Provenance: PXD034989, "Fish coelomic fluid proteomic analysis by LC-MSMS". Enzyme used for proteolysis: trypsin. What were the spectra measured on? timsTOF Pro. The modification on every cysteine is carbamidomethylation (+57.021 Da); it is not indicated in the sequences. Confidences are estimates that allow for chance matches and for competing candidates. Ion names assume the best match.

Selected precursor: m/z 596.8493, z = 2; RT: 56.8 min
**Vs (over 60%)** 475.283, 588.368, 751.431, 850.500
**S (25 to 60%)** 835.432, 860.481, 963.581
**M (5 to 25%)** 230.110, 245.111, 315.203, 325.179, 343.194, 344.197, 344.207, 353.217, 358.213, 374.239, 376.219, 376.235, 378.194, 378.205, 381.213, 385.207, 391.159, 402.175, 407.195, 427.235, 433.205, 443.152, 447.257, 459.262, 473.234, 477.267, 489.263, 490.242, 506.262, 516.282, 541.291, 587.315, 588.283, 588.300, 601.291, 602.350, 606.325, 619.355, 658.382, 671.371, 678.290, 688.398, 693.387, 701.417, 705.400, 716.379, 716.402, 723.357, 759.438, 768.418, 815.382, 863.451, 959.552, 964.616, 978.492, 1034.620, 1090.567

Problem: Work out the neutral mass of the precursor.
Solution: The value is 1191.684 Da, the product of (m/z − 1.00728) and 2.

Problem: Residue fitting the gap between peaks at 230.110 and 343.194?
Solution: It works out to 113.084, which fits leucine or isoleucine (L/I) (residue mass 113.084).

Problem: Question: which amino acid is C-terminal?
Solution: It is lysine (K).

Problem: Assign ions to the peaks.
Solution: y6 = 751.431, y5 = 588.368, y4 = 475.283, y7 = 850.500, y8 = 963.581, y9 = 1034.620, ALVY internal = 447.257, b6-H2O = 587.315, y6++ = 376.219, YLTQ internal = 506.262, b4 = 343.194, b3 = 230.110, a4 = 315.203, y3 = 374.239, VYLT internal = 477.267

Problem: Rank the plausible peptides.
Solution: SAALVYLTQVK - 99%